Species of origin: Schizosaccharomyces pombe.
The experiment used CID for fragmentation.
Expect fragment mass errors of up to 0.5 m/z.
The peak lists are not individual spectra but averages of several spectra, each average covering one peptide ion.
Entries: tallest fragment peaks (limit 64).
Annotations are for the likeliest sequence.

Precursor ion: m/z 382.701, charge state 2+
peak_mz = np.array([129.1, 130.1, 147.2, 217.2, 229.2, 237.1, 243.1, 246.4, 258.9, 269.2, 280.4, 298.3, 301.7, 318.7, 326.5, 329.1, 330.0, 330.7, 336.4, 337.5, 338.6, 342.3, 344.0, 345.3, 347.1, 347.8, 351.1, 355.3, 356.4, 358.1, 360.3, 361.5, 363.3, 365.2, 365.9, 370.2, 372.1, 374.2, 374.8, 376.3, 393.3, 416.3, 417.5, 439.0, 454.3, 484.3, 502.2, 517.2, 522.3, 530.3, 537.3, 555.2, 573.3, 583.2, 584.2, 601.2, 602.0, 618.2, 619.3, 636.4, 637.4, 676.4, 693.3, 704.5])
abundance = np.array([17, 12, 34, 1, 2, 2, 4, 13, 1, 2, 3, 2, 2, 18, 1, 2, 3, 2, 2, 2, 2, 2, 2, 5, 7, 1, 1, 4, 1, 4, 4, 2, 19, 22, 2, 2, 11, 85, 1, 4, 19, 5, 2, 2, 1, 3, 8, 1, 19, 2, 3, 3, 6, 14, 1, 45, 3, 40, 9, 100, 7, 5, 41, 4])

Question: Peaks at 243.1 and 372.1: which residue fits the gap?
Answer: A residue mass of 129.0, that of glutamate (E), matches the observed gap of 129.0.

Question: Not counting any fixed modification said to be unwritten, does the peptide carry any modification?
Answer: Negative.

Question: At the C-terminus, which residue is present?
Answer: Lysine (K).

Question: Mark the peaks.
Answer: y1 = 147.2, y2 = 246.4, y3 = 393.3, y4 = 522.3, y5 = 636.4, y5²⁺ = 318.7, y6 = 693.3, b2 = 129.1, b3 = 243.1, b4 = 372.1, b6 = 618.2, y2-NH3 = 229.2, y3-NH3 = 376.3, y6-NH3 = 676.4, b5-NH3 = 502.2, b6-NH3 = 601.2, b6 13C = 619.3, y5 13C = 637.4

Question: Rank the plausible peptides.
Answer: AGNEFVK (confident)

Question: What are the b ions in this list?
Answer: b2, b3, b4 and b6.

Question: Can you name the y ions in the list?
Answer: y1, y2, y3, y4, y5 and y6.

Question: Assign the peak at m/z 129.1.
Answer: The annotation at m/z 129.1 is b2, which stands for the first 2 residues (AG), charge 1+.